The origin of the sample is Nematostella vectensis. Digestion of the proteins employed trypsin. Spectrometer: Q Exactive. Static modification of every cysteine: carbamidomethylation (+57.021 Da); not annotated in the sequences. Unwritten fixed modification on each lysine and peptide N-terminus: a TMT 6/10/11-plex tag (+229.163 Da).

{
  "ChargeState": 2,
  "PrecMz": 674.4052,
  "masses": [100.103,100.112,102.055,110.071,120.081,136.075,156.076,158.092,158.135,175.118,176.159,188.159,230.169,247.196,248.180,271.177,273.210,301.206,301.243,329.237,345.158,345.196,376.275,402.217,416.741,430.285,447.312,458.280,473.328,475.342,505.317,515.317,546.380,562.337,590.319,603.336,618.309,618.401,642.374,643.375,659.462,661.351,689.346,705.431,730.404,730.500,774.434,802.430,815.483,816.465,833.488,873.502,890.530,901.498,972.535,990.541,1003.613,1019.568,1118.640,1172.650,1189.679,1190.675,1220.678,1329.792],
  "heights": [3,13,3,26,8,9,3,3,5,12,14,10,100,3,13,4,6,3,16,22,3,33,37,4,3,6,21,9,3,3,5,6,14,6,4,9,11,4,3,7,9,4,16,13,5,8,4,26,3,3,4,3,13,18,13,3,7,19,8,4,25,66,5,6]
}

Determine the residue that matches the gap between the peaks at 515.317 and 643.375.
The observed gap, 128.058, agrees with the residue mass of glutamine (Q), 128.059.

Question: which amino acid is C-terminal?
K, that is, lysine.

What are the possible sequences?
#1 VWQSLEK [99%]

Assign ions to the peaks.
cleaved tag 230.169
y_1 376.275
b_1 329.237
y_6 1019.568
a_1 301.243
b_6 972.535
y_4 705.431
b_3 643.375
b_2 515.317
b_4 730.404
y_2 505.317
y_5 833.488
y_3 618.401
y_5-NH3 816.465
y_5-H2O 815.483
E immonium 102.055

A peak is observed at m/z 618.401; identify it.
The peak at m/z 618.401 is assigned to y_3, which represents the last 3 residues (LEK), charge 1+.

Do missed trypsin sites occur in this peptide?
Zero missed sites.

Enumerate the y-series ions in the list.
y1, y2, y3, y4, y5 and y6.